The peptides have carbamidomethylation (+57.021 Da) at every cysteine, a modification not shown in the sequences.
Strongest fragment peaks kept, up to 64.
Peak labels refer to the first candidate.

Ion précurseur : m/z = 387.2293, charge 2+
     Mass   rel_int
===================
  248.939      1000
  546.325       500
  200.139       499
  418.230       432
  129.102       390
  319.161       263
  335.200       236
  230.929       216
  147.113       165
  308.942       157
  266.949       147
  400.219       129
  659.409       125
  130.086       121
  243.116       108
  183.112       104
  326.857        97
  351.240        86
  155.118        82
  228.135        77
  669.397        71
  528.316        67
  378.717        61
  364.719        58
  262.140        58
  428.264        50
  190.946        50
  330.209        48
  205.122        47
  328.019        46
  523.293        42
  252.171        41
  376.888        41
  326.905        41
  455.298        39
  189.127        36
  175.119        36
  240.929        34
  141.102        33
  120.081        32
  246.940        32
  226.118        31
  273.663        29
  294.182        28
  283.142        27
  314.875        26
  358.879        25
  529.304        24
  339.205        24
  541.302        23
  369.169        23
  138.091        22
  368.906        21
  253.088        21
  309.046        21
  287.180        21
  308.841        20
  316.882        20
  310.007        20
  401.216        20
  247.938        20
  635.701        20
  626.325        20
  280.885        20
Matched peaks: 147.11 y1 +K | 262.14 y2 +D | 319.16 y3 +G | 418.23 y4 +V | 546.33 y5 +K | 273.66 y5^2+ | 659.41 y6 +L | 330.21 y6^2+ | 228.14 b2 +NL | 455.30 b4 +KV | 129.10 y1-18 | 130.09 y1-17 | 400.22 y4-18 | 528.32 y5-18 | 339.21 b3-17 | 200.14 a2 | 378.72 parent-17^2+
Top hit: NLKVGDK (0.99)
Modifications: none | Formula: C33H60N10O11 | Monoisotopic mass: 772.4443 Da | Error: -0.3 ppm | Intensity explained: 47% | Backbone bonds with an ion: 6 of 6 | Order not shown by the fragments: none

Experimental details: Peptide fragmentation: HCD. No biological sample was used; the peptides were synthesised.